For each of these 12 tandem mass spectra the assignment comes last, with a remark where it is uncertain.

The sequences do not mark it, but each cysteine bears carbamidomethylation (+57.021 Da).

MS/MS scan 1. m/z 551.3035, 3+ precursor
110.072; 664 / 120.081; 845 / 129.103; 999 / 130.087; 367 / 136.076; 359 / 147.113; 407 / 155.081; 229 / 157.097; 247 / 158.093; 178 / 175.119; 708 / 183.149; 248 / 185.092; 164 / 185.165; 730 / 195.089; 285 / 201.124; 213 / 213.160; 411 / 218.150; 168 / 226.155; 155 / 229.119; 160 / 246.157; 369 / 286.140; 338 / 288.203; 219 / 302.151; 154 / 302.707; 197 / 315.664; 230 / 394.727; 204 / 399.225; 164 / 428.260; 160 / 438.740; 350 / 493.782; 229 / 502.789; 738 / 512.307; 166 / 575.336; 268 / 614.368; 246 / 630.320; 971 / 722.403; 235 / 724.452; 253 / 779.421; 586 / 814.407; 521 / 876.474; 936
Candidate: VLAVDLLNPSPASEAR
Match confidence: 90%
Alternatives: none in contention
Fragment assignments:
  175.119 y1 +R
  246.157 y2 +A
  630.320 y6
  315.664 y6^2
  814.407 y8 +PS
  213.160 b2 +VL
  158.093 y1-17
  185.165 a2
  286.140 internal AVD
  399.225 internal LAVD

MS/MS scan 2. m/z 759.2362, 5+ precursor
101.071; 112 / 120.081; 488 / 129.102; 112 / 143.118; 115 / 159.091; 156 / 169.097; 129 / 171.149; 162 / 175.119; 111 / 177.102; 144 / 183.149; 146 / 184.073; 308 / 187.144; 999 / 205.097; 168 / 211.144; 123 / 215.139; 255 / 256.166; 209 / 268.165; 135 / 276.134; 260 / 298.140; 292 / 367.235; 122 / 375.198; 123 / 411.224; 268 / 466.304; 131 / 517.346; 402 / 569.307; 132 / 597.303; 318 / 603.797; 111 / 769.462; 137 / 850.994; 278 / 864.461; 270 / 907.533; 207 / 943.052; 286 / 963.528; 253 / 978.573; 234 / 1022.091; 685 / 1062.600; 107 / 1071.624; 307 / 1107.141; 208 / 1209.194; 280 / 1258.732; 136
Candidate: TIPAELWPLGVVVGFAVSAAIYSITRHLVVDKTIR
Match confidence: 90%
Alternatives: none in contention
Fragment assignments:
  175.119 y1 +R
  517.346 y4 +KTI
  769.462 y13^2
  850.994 y14^2 +Y
  907.533 y15^2 +I
  943.052 y16^2 +A
  978.573 y17^2 +A
  1022.091 y18^2 +S
  1071.624 y19^2 +V
  1107.141 y20^2 +A
  1209.194 y22^2 +GF
  1258.732 y23^2 +V
  215.139 b2 +TI
  187.144 a2
  169.097 internal PA
  177.102 internal GF-28
  183.149 internal IP-28
  205.097 internal GF
  211.144 internal IP
  256.166 internal GVV
  268.165 internal PLG
  276.134 internal GFA
  298.140 internal PAE
  367.235 internal PLGV
  411.224 internal IPAE
  466.304 internal PLGVV
  597.303 internal PAELW
  120.081 imm. F
  159.091 imm. W

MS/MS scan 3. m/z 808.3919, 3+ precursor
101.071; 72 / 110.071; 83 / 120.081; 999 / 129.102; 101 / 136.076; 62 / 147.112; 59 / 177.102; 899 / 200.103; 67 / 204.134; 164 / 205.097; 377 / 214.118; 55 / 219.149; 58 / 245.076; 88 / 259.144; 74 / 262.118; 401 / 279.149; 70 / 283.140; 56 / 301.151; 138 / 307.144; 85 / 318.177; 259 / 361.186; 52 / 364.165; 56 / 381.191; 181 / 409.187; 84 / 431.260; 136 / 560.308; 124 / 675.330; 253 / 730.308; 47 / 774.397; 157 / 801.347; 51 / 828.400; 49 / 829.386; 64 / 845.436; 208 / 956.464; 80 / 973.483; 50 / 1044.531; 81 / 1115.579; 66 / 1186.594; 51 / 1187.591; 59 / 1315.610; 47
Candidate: GFGFVNFTTHEAAAQAVDELNGK
Match confidence: 99%
Alternatives: none in contention
Fragment assignments:
  147.112 y1 +K
  204.134 y2 +G
  318.177 y3 +N
  431.260 y4 +L
  560.308 y5 +E
  675.330 y6 +D
  774.397 y7 +V
  845.436 y8 +A
  1044.531 y10 +AQ
  1186.594 y12 +AA
  205.097 b2 +GF
  262.118 b3 +G
  409.187 b4 +F
  129.102 y1-18
  301.151 y3-17
  956.464 y9-17
  177.102 a2
  381.191 a4
  200.103 internal AQ
  214.118 internal VN
  245.076 internal DE
  361.186 internal FVN
  101.071 imm. Q
  110.071 imm. H
  120.081 imm. F
  1187.591 y12 13C

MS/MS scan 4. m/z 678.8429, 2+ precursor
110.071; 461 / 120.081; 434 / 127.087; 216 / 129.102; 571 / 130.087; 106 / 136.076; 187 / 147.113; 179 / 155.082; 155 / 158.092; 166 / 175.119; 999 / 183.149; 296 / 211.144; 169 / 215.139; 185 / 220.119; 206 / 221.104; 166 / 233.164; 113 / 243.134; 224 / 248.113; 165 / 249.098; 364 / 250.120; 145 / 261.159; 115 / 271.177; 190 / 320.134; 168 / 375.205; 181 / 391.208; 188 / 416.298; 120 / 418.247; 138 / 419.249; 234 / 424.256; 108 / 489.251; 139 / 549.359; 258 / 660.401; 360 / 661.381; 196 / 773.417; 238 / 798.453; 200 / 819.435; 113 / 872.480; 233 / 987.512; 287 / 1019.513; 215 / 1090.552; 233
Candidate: VGSSNNPLVNPMK
Match confidence: 90%
Alternatives: none in contention
Fragment assignments:
  147.113 y1 +K
  375.205 y3 +PM
  489.251 y4 +N
  798.453 y7 +PLV
  130.087 y1-17
  129.102 a2

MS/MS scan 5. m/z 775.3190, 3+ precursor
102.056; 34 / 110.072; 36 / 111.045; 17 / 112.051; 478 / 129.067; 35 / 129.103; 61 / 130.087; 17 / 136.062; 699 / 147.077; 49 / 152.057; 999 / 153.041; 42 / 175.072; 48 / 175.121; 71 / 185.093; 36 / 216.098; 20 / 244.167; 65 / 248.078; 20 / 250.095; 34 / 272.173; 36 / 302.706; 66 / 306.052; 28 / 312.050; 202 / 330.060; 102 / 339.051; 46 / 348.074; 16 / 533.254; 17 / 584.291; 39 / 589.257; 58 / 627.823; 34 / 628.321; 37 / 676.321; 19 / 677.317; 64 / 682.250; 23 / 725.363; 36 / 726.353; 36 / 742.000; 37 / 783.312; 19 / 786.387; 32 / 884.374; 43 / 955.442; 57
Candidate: SSEERPPTATTNATTMS[Phospho]AS[Phospho]PK
Match confidence: 40%
Alternatives: SSEERPPTATTNATT[Phospho]MSAS[Phospho]PK (30%); SSEERPPTATTNATT[Phospho]MS[Phospho]ASPK (10%); SSEERPPTATTNAT[Phospho]TMSAS[Phospho]PK (5%)
The peaks do not settle the modification site.
Fragment assignments for the first candidate:
  244.167 y2 +PK
  175.072 b2 +SS
  589.257 b5 +EER
  955.442 b9
  129.103 y1-18
  130.087 y1-17
  682.250 y6-98
  783.312 y7-98
  884.374 y8-98
  147.077 a2
  102.056 imm. E

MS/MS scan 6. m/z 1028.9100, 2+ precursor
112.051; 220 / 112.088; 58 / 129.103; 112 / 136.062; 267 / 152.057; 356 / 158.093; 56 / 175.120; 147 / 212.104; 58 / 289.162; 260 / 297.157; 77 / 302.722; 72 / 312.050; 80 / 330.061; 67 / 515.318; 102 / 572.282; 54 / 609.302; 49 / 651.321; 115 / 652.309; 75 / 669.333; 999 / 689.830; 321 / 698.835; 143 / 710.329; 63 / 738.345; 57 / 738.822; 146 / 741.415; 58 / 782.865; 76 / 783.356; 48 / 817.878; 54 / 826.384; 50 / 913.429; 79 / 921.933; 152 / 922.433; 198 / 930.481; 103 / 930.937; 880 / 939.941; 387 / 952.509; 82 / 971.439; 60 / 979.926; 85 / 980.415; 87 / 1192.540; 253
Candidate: LNS[Phospho]ADYGYTRS[Phospho]PPGEGGR
Match confidence: 90%
Alternatives: none in contention
Fragment assignments:
  175.120 y1 +R
  289.162 y3 +GG
  572.282 y6 +PGE
  669.333 y7 +P
  738.822 y13^2
  158.093 y1-17
  651.321 y7-18
  652.309 y7-17
  689.830 y13-98^2
  782.865 y15-98^2
  297.157 b3-98
  979.926 parent-98^2
  112.088 imm. R-17

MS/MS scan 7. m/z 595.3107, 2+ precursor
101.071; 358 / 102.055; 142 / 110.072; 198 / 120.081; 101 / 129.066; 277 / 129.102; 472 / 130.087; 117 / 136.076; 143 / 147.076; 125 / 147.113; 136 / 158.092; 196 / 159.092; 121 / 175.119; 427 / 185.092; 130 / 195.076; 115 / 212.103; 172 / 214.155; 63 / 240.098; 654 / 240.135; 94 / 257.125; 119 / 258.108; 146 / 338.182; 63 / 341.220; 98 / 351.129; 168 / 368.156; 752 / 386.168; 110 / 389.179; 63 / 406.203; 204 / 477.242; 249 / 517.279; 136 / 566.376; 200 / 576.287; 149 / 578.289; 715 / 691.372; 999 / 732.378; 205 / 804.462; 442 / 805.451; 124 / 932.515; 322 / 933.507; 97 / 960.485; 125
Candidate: EQQILTASGSR
Match confidence: 99%
Alternatives: none in contention
Fragment assignments:
  175.119 y1 +R
  406.203 y4 +SGS
  477.242 y5 +A
  578.289 y6 +T
  691.372 y7 +L
  804.462 y8 +I
  932.515 y9 +Q
  258.108 b2 +EQ
  386.168 b3 +Q
  158.092 y1-17
  389.179 y4-17
  240.098 b2-18
  368.156 b3-18
  102.055 a1
  257.125 internal QQ
  101.071 imm. Q

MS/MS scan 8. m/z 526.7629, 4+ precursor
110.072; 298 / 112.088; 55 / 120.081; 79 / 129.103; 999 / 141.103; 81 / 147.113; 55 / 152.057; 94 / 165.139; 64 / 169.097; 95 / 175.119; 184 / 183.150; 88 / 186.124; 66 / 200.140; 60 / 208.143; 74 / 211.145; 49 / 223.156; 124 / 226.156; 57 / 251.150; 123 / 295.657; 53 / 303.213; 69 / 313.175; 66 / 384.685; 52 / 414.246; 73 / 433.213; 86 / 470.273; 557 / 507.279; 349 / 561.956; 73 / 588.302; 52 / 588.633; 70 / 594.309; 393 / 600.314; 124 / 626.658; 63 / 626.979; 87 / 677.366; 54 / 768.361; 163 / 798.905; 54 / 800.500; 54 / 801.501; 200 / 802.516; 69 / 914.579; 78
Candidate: ERGQS[Phospho]LDNGKPLATERPR
Match confidence: 60%
Alternatives: KPPASSGRETPTGS[Phospho]TRPAAR (5%)
The evidence is split between these peptides.
Fragment assignments for the first candidate:
  175.119 y1 +R
  470.273 y8^2
  677.366 y12^2
  768.361 b7-98
  384.685 b7-98^2
  112.088 imm. R-17

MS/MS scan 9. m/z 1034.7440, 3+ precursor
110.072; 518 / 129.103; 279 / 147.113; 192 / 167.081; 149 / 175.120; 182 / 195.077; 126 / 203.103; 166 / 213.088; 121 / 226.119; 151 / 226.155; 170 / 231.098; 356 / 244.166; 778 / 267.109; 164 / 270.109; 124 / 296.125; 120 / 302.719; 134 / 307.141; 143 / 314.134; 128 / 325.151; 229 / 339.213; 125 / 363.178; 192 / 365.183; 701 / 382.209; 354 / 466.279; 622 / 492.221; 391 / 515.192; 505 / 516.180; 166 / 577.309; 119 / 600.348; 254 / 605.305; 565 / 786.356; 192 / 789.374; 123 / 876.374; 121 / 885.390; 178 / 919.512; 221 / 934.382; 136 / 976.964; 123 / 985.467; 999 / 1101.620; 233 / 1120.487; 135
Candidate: QGTMDPGAHELPGSDTEDHYS[Phospho]DAISS[Phospho]PK
Match confidence: 20%
Alternatives: QGTMDPGAHELPGSDTEDHY[Phospho]SDAISS[Phospho]PK (10%); QGTMDPGAHELPGSDTEDHYSDAIS[Phospho]S[Phospho]PK (5%); QGTMDPGAHELPGS[Phospho]DTEDHYSDAISS[Phospho]PK (5%)
The peaks do not settle the modification site.
Fragment assignments for the first candidate:
  147.113 y1 +K
  244.166 y2 +P
  129.103 y1-18
  226.155 y2-18
  934.382 y17-98^2
  270.109 b3-17
  515.192 b5-18
  516.180 b5-17
  1120.487 b11-17
  226.119 internal PGA
  363.178 internal PGAH
  492.221 internal PGAHE
  605.305 internal PGAHEL
  110.072 imm. H

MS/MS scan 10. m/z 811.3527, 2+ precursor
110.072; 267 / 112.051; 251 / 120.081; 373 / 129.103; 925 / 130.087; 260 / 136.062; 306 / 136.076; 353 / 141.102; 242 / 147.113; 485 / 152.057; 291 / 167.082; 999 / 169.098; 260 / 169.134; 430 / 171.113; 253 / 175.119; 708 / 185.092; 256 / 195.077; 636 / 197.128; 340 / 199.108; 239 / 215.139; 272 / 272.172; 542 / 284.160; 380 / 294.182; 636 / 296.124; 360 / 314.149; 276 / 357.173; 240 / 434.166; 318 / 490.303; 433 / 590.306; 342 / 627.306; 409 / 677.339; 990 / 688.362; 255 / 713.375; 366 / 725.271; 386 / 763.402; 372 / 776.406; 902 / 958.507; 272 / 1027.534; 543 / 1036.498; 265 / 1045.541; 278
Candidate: IS[Phospho]PTSS[Phospho]IVSGFNPR
Match confidence: 80%
Alternatives: IS[Phospho]PTS[Phospho]SIVSGFNPR (10%); ISPT[Phospho]SS[Phospho]IVSGFNPR (5%)
The peaks do not settle the modification site.
Fragment assignments for the first candidate:
  175.119 y1 +R
  272.172 y2 +P
  590.306 y5 +GFN
  677.339 y6 +S
  776.406 y7 +V
  958.507 y9-98
  1045.541 y10-98
  120.081 imm. F

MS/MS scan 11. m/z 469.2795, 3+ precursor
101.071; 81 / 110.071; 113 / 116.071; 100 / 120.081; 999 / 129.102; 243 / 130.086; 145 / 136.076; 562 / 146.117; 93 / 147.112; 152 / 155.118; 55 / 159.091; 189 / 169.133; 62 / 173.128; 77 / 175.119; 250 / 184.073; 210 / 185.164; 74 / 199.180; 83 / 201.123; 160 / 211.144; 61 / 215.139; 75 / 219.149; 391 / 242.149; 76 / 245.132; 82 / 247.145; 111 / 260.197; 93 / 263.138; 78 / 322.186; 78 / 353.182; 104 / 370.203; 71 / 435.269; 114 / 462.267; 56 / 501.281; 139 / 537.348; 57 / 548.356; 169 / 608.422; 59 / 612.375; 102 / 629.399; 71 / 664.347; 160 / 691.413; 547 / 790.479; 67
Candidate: KAVMAYLQQLLK
Match confidence: 90%
Alternatives: none in contention
Fragment assignments:
  147.112 y1 +K
  260.197 y2 +L
  629.399 y5 +QQL
  501.281 b5
  664.347 b6 +Y
  129.102 y1-18
  130.086 y1-17
  612.375 y5-17
  101.071 imm. Q
  136.076 imm. Y

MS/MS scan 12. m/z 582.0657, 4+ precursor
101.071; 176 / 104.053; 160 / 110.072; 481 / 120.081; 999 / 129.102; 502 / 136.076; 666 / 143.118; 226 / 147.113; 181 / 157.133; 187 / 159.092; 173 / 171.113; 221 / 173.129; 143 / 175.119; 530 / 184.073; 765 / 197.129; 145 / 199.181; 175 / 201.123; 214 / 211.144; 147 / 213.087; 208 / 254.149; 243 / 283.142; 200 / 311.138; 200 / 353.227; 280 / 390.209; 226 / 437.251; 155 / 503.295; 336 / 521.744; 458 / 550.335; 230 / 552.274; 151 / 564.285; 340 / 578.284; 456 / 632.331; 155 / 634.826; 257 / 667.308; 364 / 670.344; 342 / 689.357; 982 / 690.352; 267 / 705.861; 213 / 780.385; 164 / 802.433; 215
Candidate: KATLDMHMNILAAILGEIQSR
Match confidence: 99%
Alternatives: none in contention
Fragment assignments:
  175.119 y1 +R
  390.209 y3 +QS
  503.295 y4 +I
  632.331 y5 +E
  689.357 y6 +G
  802.433 y7 +L
  521.744 b9^2
  578.284 b10^2 +I
  634.826 b11^2 +L
  670.344 b12^2 +A
  705.861 b13^2 +A
  101.071 imm. Q
  104.053 imm. M
  110.072 imm. H

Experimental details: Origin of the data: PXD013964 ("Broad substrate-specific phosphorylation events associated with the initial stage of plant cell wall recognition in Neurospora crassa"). The biological material was derived from Neurospora crassa. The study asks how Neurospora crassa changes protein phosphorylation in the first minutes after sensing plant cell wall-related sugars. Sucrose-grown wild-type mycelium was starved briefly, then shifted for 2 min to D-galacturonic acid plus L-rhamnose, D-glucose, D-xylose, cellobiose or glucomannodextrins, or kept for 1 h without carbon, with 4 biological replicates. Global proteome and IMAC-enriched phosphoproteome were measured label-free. Proteins were digested with trypsin. Acquisition instrument: Q Exactive.